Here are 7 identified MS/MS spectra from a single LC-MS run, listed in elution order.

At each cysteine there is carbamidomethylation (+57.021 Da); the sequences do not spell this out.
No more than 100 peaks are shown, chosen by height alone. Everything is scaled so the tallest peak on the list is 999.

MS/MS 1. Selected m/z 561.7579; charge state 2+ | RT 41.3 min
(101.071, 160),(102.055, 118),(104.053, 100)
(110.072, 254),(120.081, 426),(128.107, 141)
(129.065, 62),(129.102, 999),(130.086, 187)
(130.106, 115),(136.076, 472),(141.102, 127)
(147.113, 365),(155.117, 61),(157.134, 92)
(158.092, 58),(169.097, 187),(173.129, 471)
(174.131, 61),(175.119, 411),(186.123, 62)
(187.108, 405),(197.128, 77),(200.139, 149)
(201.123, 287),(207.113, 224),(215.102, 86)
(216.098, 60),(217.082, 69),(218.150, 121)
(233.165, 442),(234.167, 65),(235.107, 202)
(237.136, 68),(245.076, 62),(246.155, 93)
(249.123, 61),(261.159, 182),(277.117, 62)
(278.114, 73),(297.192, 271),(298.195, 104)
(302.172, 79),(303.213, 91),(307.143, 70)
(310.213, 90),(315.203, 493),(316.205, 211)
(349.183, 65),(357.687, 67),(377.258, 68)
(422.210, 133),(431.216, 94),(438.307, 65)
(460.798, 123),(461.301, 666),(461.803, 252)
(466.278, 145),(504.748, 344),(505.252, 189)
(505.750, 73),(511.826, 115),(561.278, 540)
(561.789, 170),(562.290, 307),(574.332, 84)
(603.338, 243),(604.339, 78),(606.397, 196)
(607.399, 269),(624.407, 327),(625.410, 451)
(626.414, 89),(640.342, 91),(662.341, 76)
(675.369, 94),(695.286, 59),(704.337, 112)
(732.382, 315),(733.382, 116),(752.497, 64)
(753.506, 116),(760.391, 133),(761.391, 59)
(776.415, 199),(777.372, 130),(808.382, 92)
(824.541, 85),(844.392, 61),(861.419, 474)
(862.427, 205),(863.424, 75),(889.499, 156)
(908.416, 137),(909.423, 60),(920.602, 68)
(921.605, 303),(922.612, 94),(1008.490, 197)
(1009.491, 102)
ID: DVMDNATTQK
Est. probability: 0.90
Source protein: Pre-mRNA-processing-splicing factor 8 (DPMN_007456, A0A9D4RWF7) | Protein positions: 462-471
Peak labels:
ion	m/z
immonium Q	101.071
immonium M	104.053
y1-H2O	129.102
y1-NH3	130.086
y1-H2O isotope	130.106
y1	147.113
a2	187.108
b2	215.102
y6	662.341
y7	777.372
y8	908.416
y8 isotope	909.423

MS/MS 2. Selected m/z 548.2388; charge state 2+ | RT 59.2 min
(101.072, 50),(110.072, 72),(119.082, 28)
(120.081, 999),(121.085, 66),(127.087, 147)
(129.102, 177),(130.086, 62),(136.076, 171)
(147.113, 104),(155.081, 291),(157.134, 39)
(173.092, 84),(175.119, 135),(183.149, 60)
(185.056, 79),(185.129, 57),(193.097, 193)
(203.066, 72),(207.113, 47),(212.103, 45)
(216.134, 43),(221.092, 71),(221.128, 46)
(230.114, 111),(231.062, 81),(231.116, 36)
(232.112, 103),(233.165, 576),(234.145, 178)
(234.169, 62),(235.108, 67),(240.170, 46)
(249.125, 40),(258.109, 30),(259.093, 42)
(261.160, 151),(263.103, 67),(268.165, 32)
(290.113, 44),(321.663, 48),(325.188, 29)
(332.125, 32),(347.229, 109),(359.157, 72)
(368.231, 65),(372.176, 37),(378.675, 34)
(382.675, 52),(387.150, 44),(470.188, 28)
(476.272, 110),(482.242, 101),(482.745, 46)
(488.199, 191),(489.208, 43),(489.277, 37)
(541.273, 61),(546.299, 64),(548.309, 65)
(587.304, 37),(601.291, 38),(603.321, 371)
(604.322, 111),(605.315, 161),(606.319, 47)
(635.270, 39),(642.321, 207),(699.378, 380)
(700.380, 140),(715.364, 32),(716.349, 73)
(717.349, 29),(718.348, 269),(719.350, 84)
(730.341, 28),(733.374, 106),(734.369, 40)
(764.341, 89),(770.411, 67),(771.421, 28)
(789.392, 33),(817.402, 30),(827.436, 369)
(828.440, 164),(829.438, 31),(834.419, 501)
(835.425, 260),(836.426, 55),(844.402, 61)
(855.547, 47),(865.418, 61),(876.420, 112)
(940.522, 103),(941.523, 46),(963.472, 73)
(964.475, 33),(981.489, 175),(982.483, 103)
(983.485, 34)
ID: DDFDGGSLNR
Est. probability: 0.99
Source protein: GH16 domain-containing protein (DPMN_101524, A0A9D4LL99) | Protein positions: 124-133
Peak labels:
ion	m/z
immonium F	120.081
immonium F isotope	121.085
y1	175.119
a2	203.066
b2	231.062
y4	489.277
y5	546.299
y6	603.321
y6 isotope	604.322
y7	718.348
y7 isotope	719.350
y8	865.418

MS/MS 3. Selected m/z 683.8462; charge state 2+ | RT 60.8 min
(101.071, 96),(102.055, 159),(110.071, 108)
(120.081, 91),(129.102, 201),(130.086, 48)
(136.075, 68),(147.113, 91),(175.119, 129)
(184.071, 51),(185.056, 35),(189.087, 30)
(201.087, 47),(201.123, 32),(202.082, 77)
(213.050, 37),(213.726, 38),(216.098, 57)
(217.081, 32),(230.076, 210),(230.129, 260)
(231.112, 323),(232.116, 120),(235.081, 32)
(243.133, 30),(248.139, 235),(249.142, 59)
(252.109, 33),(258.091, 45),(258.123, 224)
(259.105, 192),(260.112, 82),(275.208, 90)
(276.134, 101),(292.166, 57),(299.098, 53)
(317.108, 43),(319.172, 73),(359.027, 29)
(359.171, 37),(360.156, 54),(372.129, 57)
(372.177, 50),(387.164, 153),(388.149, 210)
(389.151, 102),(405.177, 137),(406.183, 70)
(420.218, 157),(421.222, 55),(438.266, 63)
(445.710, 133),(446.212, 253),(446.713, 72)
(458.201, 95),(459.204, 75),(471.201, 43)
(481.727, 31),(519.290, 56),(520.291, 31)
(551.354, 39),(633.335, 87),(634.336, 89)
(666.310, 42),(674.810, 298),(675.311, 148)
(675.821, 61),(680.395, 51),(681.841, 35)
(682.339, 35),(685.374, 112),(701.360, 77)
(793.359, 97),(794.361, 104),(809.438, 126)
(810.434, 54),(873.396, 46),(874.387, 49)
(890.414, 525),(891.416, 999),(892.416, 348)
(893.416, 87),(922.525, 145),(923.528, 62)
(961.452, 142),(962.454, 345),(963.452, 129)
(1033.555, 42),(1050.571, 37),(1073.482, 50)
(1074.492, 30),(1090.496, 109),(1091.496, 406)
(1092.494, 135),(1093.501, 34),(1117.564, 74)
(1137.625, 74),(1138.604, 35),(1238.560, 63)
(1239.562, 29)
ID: NDSQLEELYKK
Est. probability: 0.90
Source protein: Eukaryotic translation initiation factor 2 subunit 1 (DPMN_091790, A0A9D4R116) | Protein positions: 42-52
Peak labels:
ion	m/z
immonium Q	101.071
immonium E	102.055
y1-H2O	129.102
y1-NH3	130.086
immonium Y	136.075
y1	147.113
a2	202.082
b2-NH3	213.050
b2	230.076
y2	275.208
b3-H2O	299.098
b3	317.108
y3	438.266
y4	551.354
y5	680.395
y6	809.438
y6 isotope	810.434
y7	922.525
y7 isotope	923.528
y8-NH3	1033.555
y8	1050.571
y9	1137.625

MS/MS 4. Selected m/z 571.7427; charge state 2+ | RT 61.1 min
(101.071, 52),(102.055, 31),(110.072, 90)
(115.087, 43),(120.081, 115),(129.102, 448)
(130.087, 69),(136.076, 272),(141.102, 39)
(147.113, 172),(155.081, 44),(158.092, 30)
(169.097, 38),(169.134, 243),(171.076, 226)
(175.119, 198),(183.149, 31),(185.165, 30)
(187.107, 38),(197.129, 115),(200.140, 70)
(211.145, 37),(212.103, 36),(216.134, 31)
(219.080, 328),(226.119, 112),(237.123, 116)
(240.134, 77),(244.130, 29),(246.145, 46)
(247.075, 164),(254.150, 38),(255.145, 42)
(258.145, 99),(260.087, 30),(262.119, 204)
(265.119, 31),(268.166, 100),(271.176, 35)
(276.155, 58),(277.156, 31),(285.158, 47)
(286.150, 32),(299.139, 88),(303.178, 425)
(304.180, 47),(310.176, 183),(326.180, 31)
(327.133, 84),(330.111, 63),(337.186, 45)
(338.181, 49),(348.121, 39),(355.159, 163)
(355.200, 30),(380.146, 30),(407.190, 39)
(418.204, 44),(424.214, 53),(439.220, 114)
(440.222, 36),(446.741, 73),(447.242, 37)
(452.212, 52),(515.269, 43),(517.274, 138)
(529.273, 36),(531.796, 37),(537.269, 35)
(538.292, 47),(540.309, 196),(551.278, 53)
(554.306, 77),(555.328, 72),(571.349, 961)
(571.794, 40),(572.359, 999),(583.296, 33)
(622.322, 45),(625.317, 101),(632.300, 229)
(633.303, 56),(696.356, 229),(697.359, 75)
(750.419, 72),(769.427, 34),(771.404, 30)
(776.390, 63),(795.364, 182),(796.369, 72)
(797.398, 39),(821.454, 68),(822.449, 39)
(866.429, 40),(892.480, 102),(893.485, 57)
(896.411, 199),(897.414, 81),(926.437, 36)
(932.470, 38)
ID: DMTYDVDQR
Est. probability: 0.99
Peak labels:
ion	m/z
immonium Q	101.071
immonium Y	136.076
y1-NH3	158.092
y1	175.119
a2	219.080
b2	247.075
y2-NH3	286.150
y2	303.178
y2 isotope	304.180
b3-H2O	330.111
b3	348.121
TYD internal	380.146
y3	418.204
y4	517.274
y5	632.300
y5 isotope	633.303
y6	795.364
y6 isotope	796.369
y7	896.411
y7 isotope	897.414

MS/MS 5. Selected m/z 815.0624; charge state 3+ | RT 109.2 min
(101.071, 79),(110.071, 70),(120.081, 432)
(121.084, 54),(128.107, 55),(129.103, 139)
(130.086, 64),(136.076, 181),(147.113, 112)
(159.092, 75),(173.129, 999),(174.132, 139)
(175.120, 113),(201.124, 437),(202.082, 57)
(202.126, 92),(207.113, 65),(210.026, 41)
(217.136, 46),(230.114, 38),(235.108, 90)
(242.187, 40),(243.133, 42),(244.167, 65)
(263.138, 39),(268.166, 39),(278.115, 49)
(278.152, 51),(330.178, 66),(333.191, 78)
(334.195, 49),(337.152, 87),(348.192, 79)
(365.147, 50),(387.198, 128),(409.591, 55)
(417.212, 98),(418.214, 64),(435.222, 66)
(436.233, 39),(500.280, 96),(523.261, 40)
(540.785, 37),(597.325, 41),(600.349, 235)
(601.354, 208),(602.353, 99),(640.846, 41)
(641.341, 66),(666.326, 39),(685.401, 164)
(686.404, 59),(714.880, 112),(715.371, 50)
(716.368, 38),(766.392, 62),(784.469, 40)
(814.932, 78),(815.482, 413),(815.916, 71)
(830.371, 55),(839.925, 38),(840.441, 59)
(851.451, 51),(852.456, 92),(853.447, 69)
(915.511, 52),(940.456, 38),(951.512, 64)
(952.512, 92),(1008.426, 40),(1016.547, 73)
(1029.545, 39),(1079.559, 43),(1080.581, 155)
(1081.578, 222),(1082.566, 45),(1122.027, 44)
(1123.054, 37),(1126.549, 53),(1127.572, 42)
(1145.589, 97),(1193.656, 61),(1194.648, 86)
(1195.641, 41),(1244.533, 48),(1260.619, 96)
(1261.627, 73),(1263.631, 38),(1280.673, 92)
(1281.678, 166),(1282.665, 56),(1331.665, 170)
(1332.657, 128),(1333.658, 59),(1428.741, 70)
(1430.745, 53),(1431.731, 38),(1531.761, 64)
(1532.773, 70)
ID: TVSGGYAEYTVAEEAMVGKLPDR
Est. probability: 0.90
Peak labels:
ion	m/z
immonium Y	136.076
a2	173.129
a2 isotope	174.132
y1	175.120
b2	201.124
SGG internal	202.082
b2 isotope	202.126
GGY internal	278.115
SGGY internal	365.147
y3	387.198
YTVA internal	435.222
y4	500.280
y6	685.401
y6 isotope	686.404
y7	784.469
y15++	839.925
y8	915.511
y21++	1122.027

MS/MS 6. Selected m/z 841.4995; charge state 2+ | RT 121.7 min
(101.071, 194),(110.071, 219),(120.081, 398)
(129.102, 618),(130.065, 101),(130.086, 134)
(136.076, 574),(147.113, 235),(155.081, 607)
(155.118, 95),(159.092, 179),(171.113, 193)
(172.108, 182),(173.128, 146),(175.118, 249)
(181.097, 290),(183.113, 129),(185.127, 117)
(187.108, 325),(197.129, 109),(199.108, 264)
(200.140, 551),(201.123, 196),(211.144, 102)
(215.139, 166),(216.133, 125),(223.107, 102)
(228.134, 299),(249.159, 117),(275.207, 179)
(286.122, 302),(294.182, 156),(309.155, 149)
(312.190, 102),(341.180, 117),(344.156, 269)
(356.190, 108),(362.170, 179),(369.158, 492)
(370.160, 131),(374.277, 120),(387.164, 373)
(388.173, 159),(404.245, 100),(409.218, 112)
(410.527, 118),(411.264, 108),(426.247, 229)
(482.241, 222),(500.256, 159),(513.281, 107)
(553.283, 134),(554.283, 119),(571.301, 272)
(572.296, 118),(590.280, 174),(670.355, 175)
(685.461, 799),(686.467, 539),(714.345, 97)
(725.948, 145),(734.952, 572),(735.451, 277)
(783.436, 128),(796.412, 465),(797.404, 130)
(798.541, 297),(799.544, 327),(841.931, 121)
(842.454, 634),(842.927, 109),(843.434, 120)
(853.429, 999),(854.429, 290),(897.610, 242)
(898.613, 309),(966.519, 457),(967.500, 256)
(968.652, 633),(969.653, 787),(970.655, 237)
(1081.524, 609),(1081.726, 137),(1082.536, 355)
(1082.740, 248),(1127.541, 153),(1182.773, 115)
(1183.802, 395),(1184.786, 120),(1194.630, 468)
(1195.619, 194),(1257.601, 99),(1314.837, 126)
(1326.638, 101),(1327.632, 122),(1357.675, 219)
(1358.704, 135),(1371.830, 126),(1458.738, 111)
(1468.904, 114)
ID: DVPGMTIAVIPTLVKK
Est. probability: 0.99
Source protein: Uncharacterized protein (DPMN_014660, A0A9D4NA31) | Protein positions: 189-204
Peak labels:
ion	m/z
y1-H2O	129.102
y1-NH3	130.086
y1	147.113
a2	187.108
y2	275.207
y3	374.277
y6	685.461
y6 isotope	686.467
b7	714.345
y14-NH3++	725.948
y7	798.541
y8	897.610
y9	968.652
y10	1081.726
y11	1182.773
b12	1195.619

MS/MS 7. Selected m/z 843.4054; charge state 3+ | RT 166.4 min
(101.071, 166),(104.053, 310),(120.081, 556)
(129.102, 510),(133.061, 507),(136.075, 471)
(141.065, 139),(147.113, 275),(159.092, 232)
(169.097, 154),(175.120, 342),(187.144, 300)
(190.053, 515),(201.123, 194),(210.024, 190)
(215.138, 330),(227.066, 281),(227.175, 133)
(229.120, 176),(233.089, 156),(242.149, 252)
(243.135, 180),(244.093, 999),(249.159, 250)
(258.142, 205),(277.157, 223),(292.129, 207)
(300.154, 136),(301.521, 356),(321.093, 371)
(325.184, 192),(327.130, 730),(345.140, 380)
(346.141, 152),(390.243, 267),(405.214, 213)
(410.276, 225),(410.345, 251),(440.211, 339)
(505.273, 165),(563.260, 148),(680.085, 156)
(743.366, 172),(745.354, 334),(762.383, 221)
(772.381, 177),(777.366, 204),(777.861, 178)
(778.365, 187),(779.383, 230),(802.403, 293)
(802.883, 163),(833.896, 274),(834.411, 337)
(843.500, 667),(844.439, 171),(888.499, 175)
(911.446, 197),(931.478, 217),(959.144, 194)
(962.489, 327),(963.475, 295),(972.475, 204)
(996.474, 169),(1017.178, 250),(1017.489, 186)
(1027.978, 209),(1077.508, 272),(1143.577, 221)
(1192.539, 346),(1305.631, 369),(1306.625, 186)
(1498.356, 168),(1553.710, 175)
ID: DQTLQYILTM[Oxidation]LDDSLQEDKSR
Est. probability: 0.90
Source protein: ATPase V1 complex subunit H C-terminal domain-containing protein (DPMN_183171, A0A9D4I3D5) | Protein positions: 156-176
Peak labels:
ion	m/z
immonium Q	101.071
immonium M	104.053
immonium Y	136.075
y1	175.120
b2-NH3	227.066
b2	244.093
b3-H2O	327.130
b3	345.140
b3 isotope	346.141
y3	390.243
LQY internal	405.214
b4-H2O	440.211
y4	505.273
y6-NH3	745.354
y6	762.383
y13++	777.366
y14++	833.896
y8	962.489
y16-NH3++	963.475
y9	1077.508
y10	1192.539
y11	1305.631
y11 isotope	1306.625
y13	1553.710

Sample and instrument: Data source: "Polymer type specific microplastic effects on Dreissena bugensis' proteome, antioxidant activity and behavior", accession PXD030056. This one is from Dreissena rostriformis bugensis. Protease: trypsin. Instrument of acquisition: Q Exactive HF-X.